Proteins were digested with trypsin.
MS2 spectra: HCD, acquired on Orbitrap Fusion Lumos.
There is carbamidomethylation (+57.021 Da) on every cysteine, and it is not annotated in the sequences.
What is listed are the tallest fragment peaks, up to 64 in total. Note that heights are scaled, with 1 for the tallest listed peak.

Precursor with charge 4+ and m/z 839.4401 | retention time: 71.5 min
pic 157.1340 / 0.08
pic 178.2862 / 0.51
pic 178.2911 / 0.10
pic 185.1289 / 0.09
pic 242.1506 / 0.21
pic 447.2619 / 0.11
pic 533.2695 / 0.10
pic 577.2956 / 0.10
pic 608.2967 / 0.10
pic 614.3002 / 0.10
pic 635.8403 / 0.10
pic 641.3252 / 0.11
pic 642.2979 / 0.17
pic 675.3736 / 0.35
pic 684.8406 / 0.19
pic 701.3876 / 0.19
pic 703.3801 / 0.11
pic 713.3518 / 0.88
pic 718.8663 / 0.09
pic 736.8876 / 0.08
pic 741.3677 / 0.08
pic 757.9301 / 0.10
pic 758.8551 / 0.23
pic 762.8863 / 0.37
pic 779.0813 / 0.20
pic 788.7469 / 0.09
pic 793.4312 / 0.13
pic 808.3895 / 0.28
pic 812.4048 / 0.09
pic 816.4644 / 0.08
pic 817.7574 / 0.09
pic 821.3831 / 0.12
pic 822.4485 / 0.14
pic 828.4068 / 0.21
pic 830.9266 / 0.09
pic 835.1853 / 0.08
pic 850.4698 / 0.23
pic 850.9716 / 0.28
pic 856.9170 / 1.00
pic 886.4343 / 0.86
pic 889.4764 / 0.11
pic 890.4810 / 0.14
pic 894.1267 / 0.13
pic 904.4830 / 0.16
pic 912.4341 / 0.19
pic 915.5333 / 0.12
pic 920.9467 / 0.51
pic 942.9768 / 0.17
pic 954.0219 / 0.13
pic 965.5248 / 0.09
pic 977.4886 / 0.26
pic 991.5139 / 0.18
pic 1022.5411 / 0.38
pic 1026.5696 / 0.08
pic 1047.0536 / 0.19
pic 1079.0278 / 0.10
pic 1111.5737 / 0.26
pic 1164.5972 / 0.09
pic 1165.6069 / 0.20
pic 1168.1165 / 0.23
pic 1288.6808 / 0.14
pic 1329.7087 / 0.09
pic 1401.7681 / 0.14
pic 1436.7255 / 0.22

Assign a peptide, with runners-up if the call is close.
* FSLVEVTQSPSLLLQGMVGSQMPIAVSHGEGR (0.99)

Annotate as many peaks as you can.
- IA-CO internal, 157.1340
- IA internal, 185.1289
- LQ internal, 242.1506
- b4, 447.2619
- y11++, 577.2956
- y18+++, 614.3002
- y12++, 641.3252
- y6, 642.2979
- b6, 675.3736
- y13++, 684.8406
- y14++, 713.3518
- y7, 741.3677
- y15++, 762.8863
- y23+++, 788.7469
- y8, 812.4048
- y24+++, 817.7574
- y16++, 828.4068
- prec-NH3++++, 835.1853
- y17++, 856.9170
- y26+++, 894.1267
- b8, 904.4830
- y18-NH3++, 912.4341
- y18++, 920.9467
- y19++, 977.4886
- b9, 991.5139
- y10, 1022.5411
- b12, 1288.6808
- b13, 1401.7681

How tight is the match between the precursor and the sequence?
Using the theoretical m/z of 839.4351, one obtains an error of +6.0 ppm.